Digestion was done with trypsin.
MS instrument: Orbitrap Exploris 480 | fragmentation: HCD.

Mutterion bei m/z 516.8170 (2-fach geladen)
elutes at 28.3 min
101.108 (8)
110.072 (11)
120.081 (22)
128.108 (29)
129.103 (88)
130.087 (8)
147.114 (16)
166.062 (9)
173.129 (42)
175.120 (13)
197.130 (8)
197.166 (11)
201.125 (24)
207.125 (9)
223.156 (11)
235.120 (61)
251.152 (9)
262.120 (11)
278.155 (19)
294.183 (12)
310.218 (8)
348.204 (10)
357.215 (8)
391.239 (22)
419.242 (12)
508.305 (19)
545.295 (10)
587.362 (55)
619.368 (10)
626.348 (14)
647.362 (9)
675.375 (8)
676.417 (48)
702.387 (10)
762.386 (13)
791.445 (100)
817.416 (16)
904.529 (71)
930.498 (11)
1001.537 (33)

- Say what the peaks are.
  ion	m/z
y1+ +R	175.12
y6+	676.42
y7+ +D	791.45
y8+ +L	904.53
b3+ +KLD	357.22
a1+	101.11
p-NH3++	508.31
Imm-F	120.08

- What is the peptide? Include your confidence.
  * KLDGFLALR (prob. 99%)

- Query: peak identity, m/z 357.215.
  At m/z 357.215: b3+, corresponding to the first 3 residues (KLD), charge 1+.